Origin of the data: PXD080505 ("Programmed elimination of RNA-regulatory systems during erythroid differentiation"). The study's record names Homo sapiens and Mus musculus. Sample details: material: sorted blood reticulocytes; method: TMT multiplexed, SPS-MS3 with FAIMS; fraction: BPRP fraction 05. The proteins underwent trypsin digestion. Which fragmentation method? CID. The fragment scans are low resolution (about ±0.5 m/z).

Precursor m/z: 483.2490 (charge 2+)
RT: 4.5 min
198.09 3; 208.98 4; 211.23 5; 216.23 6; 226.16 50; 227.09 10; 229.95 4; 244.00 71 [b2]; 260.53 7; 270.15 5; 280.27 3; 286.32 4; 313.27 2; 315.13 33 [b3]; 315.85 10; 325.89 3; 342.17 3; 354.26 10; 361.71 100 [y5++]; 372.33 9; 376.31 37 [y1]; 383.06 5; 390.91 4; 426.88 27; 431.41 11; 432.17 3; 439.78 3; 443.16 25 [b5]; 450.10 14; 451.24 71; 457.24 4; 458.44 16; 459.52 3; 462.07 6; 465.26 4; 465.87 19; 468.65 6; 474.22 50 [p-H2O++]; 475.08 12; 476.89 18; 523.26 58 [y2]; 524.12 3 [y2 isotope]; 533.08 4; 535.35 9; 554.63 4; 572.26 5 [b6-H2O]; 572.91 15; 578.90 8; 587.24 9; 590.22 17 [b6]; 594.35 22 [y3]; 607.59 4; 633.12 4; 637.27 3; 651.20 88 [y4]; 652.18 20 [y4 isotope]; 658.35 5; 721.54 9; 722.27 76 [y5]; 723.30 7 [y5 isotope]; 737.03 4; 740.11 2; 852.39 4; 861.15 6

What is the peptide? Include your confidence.
1) NEAGAM(+15.99)K(+229.16) 0.98

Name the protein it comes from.
Zinc finger CCCH-type antiviral protein 1 (Zc3hav1, Q3UPF5, Mus musculus), residues 362 to 368.

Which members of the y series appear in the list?
y1, y2, y3, y4 and y5.